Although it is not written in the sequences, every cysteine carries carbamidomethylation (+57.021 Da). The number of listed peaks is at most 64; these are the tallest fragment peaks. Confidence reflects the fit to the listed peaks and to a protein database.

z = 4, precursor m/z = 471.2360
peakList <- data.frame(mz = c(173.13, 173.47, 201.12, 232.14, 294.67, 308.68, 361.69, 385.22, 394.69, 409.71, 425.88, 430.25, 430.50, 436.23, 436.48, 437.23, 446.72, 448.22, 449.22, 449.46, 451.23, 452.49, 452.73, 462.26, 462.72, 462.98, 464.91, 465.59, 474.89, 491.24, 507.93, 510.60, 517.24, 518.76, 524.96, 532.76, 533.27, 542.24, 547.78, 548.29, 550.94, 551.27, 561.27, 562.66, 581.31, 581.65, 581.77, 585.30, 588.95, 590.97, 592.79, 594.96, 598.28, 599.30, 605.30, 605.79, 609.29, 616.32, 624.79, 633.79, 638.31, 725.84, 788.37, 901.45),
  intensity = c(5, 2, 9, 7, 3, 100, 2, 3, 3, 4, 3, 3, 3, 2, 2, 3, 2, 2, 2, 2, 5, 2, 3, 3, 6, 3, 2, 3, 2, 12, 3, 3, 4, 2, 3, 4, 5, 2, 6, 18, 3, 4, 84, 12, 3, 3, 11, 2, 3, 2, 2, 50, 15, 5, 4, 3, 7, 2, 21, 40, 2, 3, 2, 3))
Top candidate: VTCRVGDLYSDLRDGR
Match confidence: near certain
Modified residues: only the fixed ones; Elemental formula: C77H128N26O27S; Monoisotopic mass: 1880.9163 Da; Backbone bonds with an ion: 10 of 15; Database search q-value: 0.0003; Protein: Spectrin beta chain (Sptbn2, Q68FG2); Protein's organism: Mus musculus; Measured neutral mass: 1880.915 Da; Order not fixed by the main ion series: R4-V5, S10-D11, L12-D14, G15-R16
Interpreted peaks: 232.14 [y2]; 308.68 [y5(2+)]; 409.71 [y7(2+)]; 491.24 [y8(2+)]; 547.78 [y9(2+)]; 605.30 [y10(2+)]; 507.93 [y13(3+)]; 561.27 [y14(3+)]; 594.96 [y15(3+)]; 201.12 [b2]; 616.32 [b5]; 788.37 [b7]; 394.69 [b7(2+)]; 901.45 [b8]; 451.23 [b8(2+)]; 532.76 [b9(2+)]; 633.79 [b11(2+)]; 550.94 [b14(3+)]; 599.30 [b5-17]; 624.79 [b11-18(2+)]; 173.13 [a2]; 385.22 [int DLR]; 533.27 [b9(2+) M+1]; 551.27 [b14(3+) M+1]

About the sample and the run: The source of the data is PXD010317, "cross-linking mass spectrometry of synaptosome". The sample material stems from Mus musculus. Recorded for this sample: run type: fraction series; strain: C57BL/6; material: hippocampus; extract: synaptosome fraction; treatment: DSSO cross-linking; fraction: SCX fraction 19. Digestion enzyme: trypsin. Peptides were fragmented with CID and the spectra were recorded on LTQ Orbitrap Elite.